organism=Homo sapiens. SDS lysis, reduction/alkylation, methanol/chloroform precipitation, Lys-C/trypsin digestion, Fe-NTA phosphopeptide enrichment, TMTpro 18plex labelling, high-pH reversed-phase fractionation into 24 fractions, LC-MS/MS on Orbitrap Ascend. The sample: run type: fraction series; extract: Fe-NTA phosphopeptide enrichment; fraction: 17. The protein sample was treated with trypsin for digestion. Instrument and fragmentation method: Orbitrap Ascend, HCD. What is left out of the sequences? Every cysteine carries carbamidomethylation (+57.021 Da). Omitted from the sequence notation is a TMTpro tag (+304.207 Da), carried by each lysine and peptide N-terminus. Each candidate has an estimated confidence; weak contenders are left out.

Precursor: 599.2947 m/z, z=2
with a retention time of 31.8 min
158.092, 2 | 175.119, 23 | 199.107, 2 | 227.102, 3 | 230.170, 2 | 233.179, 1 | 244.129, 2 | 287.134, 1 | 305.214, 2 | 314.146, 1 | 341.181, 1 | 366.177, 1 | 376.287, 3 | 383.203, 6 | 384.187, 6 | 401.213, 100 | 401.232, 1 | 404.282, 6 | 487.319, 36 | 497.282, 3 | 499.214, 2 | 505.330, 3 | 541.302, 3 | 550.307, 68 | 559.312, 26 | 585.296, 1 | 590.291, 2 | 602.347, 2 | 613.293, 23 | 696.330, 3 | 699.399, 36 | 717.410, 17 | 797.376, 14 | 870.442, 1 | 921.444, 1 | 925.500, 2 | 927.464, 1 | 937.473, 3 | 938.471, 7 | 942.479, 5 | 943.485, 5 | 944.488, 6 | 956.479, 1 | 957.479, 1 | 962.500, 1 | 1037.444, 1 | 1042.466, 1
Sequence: VT(+79.97)PDPER
ID confidence: 0.95
Other contenders: n/a
Modifications: phosphorylation on T2 | Precursor mass error: -1.2 ppm | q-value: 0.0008 | Source protein: Signal recognition particle subunit SRP72 (SRP72, O76094) | Position in protein: 570-576 | Taxon: Homo sapiens | Neutral mass: 1196.575 Da | Order not fixed by the main ion series: P3-D4, P5-E6
Peak identities:
ion	m/z
y1-NH3	158.09
y1	175.12
PE-CO internal	199.11
PE internal	227.10
y2-NH3	287.13
cleaved tag	305.21
a1	376.29
y3-H2O	383.20
y3-NH3	384.19
y3	401.21
b1	404.28
b2-H3PO4	487.32
y4-NH3	499.21
precursor-H3PO4^2+	550.31
b2	585.30
precursor-H2O^2+	590.29
y5	613.29
y6-H3PO4	696.33
b4-H3PO4	699.40
b4	797.38
b6-H3PO4	925.50